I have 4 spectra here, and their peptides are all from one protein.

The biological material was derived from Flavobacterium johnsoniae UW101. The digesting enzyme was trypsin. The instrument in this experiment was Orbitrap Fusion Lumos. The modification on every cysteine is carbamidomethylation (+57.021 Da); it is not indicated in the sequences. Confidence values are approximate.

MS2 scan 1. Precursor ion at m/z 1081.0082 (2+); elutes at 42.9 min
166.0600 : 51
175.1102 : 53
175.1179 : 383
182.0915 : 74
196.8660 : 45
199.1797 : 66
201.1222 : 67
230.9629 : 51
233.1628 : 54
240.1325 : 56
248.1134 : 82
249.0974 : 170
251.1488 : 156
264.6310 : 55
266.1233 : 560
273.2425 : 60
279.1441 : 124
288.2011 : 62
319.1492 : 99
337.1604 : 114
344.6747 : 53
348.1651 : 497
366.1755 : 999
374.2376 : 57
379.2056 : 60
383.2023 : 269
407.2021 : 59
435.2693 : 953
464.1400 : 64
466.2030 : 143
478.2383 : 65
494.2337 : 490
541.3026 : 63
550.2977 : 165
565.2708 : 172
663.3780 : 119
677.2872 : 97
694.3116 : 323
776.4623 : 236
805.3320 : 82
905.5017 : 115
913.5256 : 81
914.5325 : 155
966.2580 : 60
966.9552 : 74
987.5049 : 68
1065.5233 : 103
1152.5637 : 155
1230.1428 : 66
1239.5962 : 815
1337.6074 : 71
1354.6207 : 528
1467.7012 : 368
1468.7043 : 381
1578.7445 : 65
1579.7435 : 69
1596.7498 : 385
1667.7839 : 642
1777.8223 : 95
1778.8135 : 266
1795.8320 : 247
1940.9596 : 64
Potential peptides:
  N[+0.9840]IHQAEIDSSCELIDFLR [95%]
Ion assignments:
- 175.1179: y1
- 288.2011: y2
- 435.2693: y3
- 550.2977: y4
- 663.3780: y5
- 776.4623: y6
- 905.5017: y7
- 1065.5233: y8
- 1152.5637: y9
- 1239.5962: y10
- 1354.6207: y11
- 1467.7012: y12
- 1596.7498: y13
- 1667.7839: y14
- 1795.8320: y15
- 966.9552: y16^2
- 366.1755: b3
- 494.2337: b4
- 565.2708: b5
- 694.3116: b6
- 1337.6074: y11-NH3
- 1578.7445: y13-H2O
- 1777.8223: y15-H2O
- 1778.8135: y15-NH3
- 348.1651: b3-H2O
- 677.2872: b6-NH3
- 201.1222: a2
- 251.1488: IH internal
- 266.1233: HQ internal
- 337.1604: HQA internal
- 379.2056: IHQ internal
- 464.1400: SSCE internal
- 466.2030: HQAE internal
- 1468.7043: y12 isotope
- 1579.7435: y13-H2O isotope

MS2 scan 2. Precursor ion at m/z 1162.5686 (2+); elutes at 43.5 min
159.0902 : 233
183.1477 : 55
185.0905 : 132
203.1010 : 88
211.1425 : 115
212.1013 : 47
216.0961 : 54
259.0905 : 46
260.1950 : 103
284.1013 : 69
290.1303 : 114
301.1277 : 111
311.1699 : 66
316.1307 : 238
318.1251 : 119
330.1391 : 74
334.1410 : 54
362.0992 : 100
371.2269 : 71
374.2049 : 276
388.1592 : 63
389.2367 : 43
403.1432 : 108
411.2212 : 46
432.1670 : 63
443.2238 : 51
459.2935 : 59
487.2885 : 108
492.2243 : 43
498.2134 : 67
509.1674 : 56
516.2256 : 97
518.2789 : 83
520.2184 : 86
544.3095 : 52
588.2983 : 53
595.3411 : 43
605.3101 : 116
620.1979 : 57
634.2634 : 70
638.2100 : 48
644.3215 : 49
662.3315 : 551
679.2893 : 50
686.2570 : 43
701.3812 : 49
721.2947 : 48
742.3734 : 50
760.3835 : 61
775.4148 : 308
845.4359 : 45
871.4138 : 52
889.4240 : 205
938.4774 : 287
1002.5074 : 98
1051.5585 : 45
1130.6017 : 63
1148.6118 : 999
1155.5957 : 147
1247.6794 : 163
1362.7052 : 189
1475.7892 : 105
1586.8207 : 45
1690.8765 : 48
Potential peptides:
  TTMWNSQIDVPLYIGSEEIK [99%]
Ion assignments:
- 260.1950: y2
- 389.2367: y3
- 518.2789: y4
- 605.3101: y5
- 662.3315: y6
- 775.4148: y7
- 938.4774: y8
- 1051.5585: y9
- 1148.6118: y10
- 1247.6794: y11
- 1362.7052: y12
- 1475.7892: y13
- 1690.8765: y15
- 203.1010: b2
- 334.1410: b3
- 520.2184: b4
- 634.2634: b5
- 721.2947: b6
- 371.2269: y3-H2O
- 644.3215: y6-H2O
- 1130.6017: y10-H2O
- 1586.8207: y14-NH3
- 185.0905: b2-H2O
- 316.1307: b3-H2O
- 492.2243: a4
- 183.1477: PL-CO internal
- 211.1425: PL internal
- 216.0961: SQ internal
- 259.0905: EE internal
- 290.1303: MW-CO internal
- 301.1277: WN internal
- 318.1251: MW internal
- 330.1391: NSQ internal
- 374.2049: PLY internal
- 388.1592: WNS internal
- 403.1432: GSEE internal
- 432.1670: MWN internal
- 443.2238: NSQI internal
- 487.2885: PLYI internal
- 544.3095: PLYIG internal
- 159.0902: imm. W

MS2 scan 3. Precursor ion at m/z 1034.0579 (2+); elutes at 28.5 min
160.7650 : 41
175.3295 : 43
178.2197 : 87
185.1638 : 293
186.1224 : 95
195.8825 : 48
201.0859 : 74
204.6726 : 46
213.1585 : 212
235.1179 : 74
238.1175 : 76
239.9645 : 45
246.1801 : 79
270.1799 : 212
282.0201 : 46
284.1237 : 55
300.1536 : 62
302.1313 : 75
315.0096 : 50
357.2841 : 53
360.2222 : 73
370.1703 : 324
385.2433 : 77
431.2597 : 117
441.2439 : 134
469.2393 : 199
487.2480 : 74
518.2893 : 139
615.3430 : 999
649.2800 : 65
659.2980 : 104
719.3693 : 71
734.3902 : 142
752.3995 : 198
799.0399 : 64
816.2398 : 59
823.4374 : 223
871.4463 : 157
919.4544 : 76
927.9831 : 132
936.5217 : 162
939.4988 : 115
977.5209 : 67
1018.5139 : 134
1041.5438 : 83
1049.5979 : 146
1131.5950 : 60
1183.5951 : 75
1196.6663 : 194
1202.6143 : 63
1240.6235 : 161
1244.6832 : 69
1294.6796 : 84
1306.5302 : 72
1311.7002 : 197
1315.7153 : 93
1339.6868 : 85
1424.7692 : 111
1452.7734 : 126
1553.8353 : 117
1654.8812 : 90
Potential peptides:
  IVGE[+14.0157]TGGKDFIIAHPSANVK [90%]
Ion assignments:
- 246.1801: y2
- 360.2222: y3
- 431.2597: y4
- 518.2893: y5
- 615.3430: y6
- 752.3995: y7
- 823.4374: y8
- 936.5217: y9
- 1049.5979: y10
- 1196.6663: y11
- 1311.7002: y12
- 1553.8353: y15
- 1654.8812: y16
- 927.9831: y18^2
- 977.5209: y19^2
- 213.1585: b2
- 270.1799: b3
- 871.4463: b9
- 1018.5139: b10
- 1131.5950: b11
- 1244.6832: b12
- 1315.7153: b13
- 1452.7734: b14
- 734.3902: y7-H2O
- 1294.6796: y12-NH3
- 185.1638: a2
- 186.1224: GK internal
- 201.0859: GE[+14.0157] internal
- 235.1179: HP internal
- 284.1237: GE[+14.0157]T-H2O internal
- 300.1536: VGE[+14.0157] internal
- 302.1313: GE[+14.0157]T internal
- 370.1703: PSAN internal
- 469.2393: PSANV internal

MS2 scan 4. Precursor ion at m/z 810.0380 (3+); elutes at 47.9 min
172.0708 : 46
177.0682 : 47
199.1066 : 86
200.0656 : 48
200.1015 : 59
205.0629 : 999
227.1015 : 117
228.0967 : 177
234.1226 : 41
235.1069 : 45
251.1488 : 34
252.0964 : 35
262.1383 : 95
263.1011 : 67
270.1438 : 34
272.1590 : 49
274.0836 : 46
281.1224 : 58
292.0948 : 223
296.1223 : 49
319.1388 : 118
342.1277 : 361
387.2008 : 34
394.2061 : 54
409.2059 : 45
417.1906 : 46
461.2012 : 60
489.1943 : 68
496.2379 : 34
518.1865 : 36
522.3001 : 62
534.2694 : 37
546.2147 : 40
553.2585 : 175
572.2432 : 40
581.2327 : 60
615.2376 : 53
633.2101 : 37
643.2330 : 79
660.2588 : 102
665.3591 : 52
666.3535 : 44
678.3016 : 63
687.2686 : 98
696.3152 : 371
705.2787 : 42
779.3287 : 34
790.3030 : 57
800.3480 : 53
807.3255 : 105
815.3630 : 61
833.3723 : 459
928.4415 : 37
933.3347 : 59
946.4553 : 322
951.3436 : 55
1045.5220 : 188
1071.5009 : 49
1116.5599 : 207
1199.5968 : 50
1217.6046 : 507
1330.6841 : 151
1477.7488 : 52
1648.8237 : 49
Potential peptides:
  M[+15.9949]GSPEDFGNFITAVIHE[+14.0157]GSFDK [90%]
Ion assignments:
- 262.1383: y2
- 409.2059: y3
- 496.2379: y4
- 553.2585: y5
- 696.3152: y6
- 833.3723: y7
- 417.1906: y7^2
- 946.4553: y8
- 1045.5220: y9
- 1116.5599: y10
- 1217.6046: y11
- 1330.6841: y12
- 1477.7488: y13
- 1648.8237: y15
- 205.0629: b2
- 292.0948: b3
- 518.1865: b5
- 633.2101: b6
- 951.3436: b9
- 678.3016: y6-H2O
- 815.3630: y7-H2O
- 928.4415: y8-H2O
- 1199.5968: y11-H2O
- 228.0967: b3-CH4SO
- 274.0836: b3-H2O
- 933.3347: b9-H2O
- 177.0682: a2
- 172.0708: GN internal
- 199.1066: PE-CO internal
- 227.1015: PE internal
- 235.1069: SF internal
- 251.1488: IH internal
- 263.1011: DF internal
- 272.1590: TAV internal
- 281.1224: HE[+14.0157] internal
- 319.1388: FGN internal
- 342.1277: PED internal
- 394.2061: IHE[+14.0157] internal
- 489.1943: PEDF internal
- 546.2147: PEDFG internal
- 660.2588: PEDFGN internal

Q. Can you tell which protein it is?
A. L-glutamate gamma-semialdehyde dehydrogenase (Fjoh_1753, A5FJ30).

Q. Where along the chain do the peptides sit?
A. TTMWNSQIDVPLYIGSEEIK (34-53), NIHQAEIDSSCELIDFLR (133-150), IVGETGGKDFIIAHPSANVK (290-309), MGSPEDFGNFITAVIHEGSFDK (356-377).

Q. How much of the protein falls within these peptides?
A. Of the 541 residues in the protein, the peptides cover 80, or 15%.